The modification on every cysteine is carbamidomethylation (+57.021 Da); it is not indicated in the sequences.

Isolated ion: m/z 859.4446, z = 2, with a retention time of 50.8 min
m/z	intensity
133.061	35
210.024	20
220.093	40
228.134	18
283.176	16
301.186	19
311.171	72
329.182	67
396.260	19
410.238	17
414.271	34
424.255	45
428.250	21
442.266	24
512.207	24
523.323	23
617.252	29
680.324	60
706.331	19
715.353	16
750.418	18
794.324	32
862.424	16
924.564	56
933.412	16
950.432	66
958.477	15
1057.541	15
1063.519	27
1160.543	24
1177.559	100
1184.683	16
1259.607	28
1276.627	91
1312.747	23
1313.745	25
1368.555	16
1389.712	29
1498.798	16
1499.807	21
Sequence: LGGTIVNIRPYQADSN
Match probability: 99%
Theoretical neutral mass: 1716.8795 Da
Intensity explained: 76%
Backbone bonds with an ion: 11 of 15
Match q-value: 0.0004
From protein: Phycobilisome 8.9 kDa linker polypeptide, phycocyanin-associated, rod (cpcD, P73202)
Position in protein: 65-80
Protein's organism: Synechocystis sp.
Peptide ends: one end was not made by the enzyme
Stretches of unproven order: L1-G3, P10-Y11, A13-D14
Peak labels: 133.06 -> y_1, 220.09 -> y_2, 228.13 -> b_3, 301.19 -> a_4, 311.17 -> b_4-H2O, 329.18 -> b_4, 414.27 -> a_5, 424.26 -> b_5-H2O, 428.25 -> int. TIVN, 442.27 -> b_5, 523.32 -> b_6-H2O, 794.32 -> y_7, 924.56 -> b_9, 933.41 -> y_8-NH3, 950.43 -> y_8, 1063.52 -> y_9, 1160.54 -> y_10-NH3, 1177.56 -> y_10, 1184.68 -> b_11, 1259.61 -> y_11-NH3, 1276.63 -> y_11, 1312.75 -> b_12, 1313.75 -> b_12 isotope, 1389.71 -> y_12, 1498.80 -> b_14, 1499.81 -> b_14 isotope

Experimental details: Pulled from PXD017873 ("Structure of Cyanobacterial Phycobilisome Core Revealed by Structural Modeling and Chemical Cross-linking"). Species sampled: Synechocystis sp. PCC 6803 substr. GT-S. The study aims to model the structure of the cyanobacterial phycobilisome core and its coupling to the photosystems. Isolated phycobilisome core preparations were cross-linked with an isotope-coded cross-linker, and the cross-links were identified by mass spectrometry. The cross-link restraints were combined with homology modeling. The sample: treatment: BS3 chemical cross-linking. Protein digestion was performed with trypsin. Instrument of acquisition: Q Exactive HF.